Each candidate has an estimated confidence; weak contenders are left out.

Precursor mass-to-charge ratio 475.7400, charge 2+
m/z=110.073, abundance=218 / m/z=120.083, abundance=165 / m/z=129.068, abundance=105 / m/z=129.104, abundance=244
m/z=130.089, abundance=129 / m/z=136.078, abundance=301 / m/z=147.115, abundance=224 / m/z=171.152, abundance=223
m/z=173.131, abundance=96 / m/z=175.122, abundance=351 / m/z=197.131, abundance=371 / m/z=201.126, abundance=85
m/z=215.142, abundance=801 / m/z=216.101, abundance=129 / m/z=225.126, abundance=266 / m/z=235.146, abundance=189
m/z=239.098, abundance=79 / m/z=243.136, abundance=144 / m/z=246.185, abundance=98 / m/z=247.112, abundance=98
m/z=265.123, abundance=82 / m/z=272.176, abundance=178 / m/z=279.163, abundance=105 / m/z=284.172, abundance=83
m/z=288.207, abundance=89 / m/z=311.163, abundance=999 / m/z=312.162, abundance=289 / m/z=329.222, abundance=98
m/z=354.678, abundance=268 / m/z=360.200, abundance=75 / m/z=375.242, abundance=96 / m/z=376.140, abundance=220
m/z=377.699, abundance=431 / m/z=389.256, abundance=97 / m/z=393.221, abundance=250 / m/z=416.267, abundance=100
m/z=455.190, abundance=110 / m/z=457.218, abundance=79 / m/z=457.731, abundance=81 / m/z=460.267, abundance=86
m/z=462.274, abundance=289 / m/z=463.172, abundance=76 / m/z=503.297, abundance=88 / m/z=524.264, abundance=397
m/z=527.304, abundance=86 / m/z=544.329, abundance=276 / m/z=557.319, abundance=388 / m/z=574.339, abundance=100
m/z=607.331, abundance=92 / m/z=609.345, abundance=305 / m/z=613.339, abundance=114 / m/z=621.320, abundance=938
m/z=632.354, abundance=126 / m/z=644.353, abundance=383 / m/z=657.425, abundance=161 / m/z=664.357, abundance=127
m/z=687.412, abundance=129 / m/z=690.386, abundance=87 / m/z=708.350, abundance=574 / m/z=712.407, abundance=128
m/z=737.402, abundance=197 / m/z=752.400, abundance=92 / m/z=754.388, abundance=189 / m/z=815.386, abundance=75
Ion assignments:
| m/z | ion |
|---|---|
| 311.16 | y5 2+ |
| 621.32 | y5 |
| 215.14 | a2 |
| 708.35 | y6 |
| 524.26 | y4 |
| 557.32 | y5-CH4SO |
| 644.35 | y6-CH4SO |
| 312.16 | b3-H2O |
| 354.68 | y6 2+ |
| 225.13 | b2-H2O |
| 393.22 | y3 |
| 129.10 | y1-H2O |
| 147.12 | y1 |
| 376.14 | PMM[Oxidation] internal |
| 243.14 | b2 |
| 130.09 | y1-NH3 |
| 279.16 | y5-CH4SO 2+ |
| 246.19 | y2 |
| 329.22 | y3-CH4SO |
| 460.27 | y4-CH4SO |
| 463.17 | SPMM[Oxidation] internal |
Proposed sequence: ELSPMM[Oxidation]VK (confidence 95%); or ELSPM[Oxidation]MVK (confidence 5%)
Same sequence; the site is what is uncertain.
Mods: oxidation on M6 | Molecular formula: C40H71N9O13S2 | Monoisotopic mass: 949.4613 Da | Mass error: +4.4 ppm | Intensity explained: 51% | Backbone bonds with an ion: 6 of 7 | Observed mass: 949.465 Da | Order not shown by the fragments: E1-L2

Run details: The sample was taken from Homo sapiens. Spectra were acquired by HCD fragmentation.